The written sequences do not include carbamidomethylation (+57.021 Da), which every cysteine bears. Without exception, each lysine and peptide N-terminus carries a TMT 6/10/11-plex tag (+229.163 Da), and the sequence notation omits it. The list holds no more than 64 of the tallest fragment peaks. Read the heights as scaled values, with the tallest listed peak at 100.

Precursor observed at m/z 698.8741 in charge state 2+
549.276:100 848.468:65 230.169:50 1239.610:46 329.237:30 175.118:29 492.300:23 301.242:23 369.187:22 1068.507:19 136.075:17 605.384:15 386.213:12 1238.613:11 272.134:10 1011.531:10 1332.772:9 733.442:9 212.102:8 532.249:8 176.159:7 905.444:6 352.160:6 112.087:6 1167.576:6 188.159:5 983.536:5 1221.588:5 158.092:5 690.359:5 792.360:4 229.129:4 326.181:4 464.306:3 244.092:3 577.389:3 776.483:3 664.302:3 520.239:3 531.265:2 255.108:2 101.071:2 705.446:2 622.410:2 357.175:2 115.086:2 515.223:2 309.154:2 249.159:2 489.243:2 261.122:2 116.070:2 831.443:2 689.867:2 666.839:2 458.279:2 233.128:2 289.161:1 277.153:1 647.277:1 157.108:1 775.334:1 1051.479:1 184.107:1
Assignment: VYLQDYPNR
ID confidence: 99%
Mods: only the fixed ones
Theoretical neutral mass: 1395.7350 Da
Intensity explained: 81%
Cleavages seen: 8 of 8
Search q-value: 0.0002
Protein: Complement component C3 (NvC3-1, B9X080)
Residues: 51-59
Organism: Nematostella vectensis
Stretches of unproven order: none
Assignments: 175.118 y1 | 289.161 y2 | 386.213 y3 | 549.276 y4 | 664.302 y5 | 792.360 y6 | 905.444 y7 | 1068.507 y8 | 329.237 b1 | 492.300 b2 | 605.384 b3 | 733.442 b4 | 848.468 b5 | 1011.531 b6 | 157.108 y1-H2O | 158.092 y1-NH3 | 272.134 y2-NH3 | 369.187 y3-NH3 | 531.265 y4-H2O | 532.249 y4-NH3 | 647.277 y5-NH3 | 775.334 y6-NH3 | 1051.479 y8-NH3 | 831.443 b5-NH3 | 301.242 a1 | 464.306 a2 | 577.389 a3 | 705.446 a4 | 983.536 a6 | 689.867 parent-H2O^2 | 690.359 parent-NH3^2 | 184.107 PN-CO internal | 212.102 PN internal | 233.128 YP-CO internal | 244.092 QD internal | 249.159 YL-CO internal | 261.122 YP internal | 277.153 YL internal | 357.175 LQD internal | 520.239 YLQD internal | 101.071 Q immonium | 112.087 R-NH3 immonium | 136.075 Y immonium | 230.169 tag ion

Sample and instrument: Sample species: Nematostella vectensis. Conditions of this sample: material: decellularized mesoglea (extracellular matrix). The proteins underwent trypsin digestion. The experiment used Q Exactive as its mass spectrometer.